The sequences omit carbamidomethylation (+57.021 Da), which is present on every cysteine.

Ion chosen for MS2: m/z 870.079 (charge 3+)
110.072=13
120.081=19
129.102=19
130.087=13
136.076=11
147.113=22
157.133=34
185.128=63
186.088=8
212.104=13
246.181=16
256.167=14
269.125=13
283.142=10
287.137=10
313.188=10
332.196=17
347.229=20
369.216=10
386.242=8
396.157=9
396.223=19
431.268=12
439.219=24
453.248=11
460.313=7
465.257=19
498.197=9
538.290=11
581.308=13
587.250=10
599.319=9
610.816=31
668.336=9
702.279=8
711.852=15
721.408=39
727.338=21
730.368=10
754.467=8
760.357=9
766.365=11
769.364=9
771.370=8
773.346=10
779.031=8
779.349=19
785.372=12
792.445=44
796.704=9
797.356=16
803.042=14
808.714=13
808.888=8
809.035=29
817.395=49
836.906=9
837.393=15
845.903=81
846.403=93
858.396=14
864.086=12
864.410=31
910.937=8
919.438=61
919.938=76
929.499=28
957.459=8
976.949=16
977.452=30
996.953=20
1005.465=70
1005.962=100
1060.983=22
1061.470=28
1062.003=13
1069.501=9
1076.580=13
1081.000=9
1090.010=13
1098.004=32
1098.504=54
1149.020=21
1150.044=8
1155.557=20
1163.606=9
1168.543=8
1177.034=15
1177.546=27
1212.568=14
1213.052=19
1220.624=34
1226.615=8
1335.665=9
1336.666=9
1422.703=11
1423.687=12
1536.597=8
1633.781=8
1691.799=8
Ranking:
* LAAGTGQGDFGPNSDGSFHASSSLTVK | 0.99
Monoisotopic mass: 2607.2201 Da
Explained intensity: 74%
Bonds covered: 22 of 26
From protein: IgG receptor FcRn large subunit p51 (FCGRT, P55899)
Precursor neutral mass: 2607.215 Da
Order not fixed by the main ion series: L1-A2, P12-N13
Ion assignments:
imm H	110.072
imm F	120.081
y1-H2O	129.102
y1-NH3	130.087
y1	147.113
a2	157.133
b2	185.128
internal GQ	186.088
internal PN	212.104
y2	246.181
b3	256.167
internal GPN	269.125
internal TGQ	287.137
b4	313.188
y3	347.229
b5-H2O	396.223
b6-H2O	453.248
y4	460.313
y9²⁺	465.257
b7-H2O	581.308
b7	599.319
y12²⁺	610.816
y13²⁺	668.336
y14²⁺	711.852
y7	721.408
y15-NH3²⁺	760.357
b9	771.370
y8	792.445
y16-NH3²⁺	808.888
y16²⁺	817.395
y17-H2O²⁺	836.906
y17-NH3²⁺	837.393
y17²⁺	845.903
y17²⁺ 13C	846.403
precursor-H2O³⁺	864.086
precursor-NH3³⁺	864.410
y18-NH3²⁺	910.937
y18²⁺	919.438
y18²⁺ 13C	919.938
y9	929.499
y19²⁺	976.949
y19²⁺ 13C	977.452
y20-NH3²⁺	996.953
y20²⁺	1005.465
y20²⁺ 13C	1005.962
y21-NH3²⁺	1060.983
y21²⁺	1069.501
y10	1076.580
y22²⁺	1098.004
y22²⁺ 13C	1098.504
y11	1163.606
b13-H2O	1168.543
y24²⁺	1177.034
y24²⁺ 13C	1177.546
y25²⁺	1212.568
y12	1220.624
y13	1335.665
y13 13C	1336.666
y14	1422.703
y16	1633.781

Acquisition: Sample from Homo sapiens. The spectra were recorded with HCD fragmentation.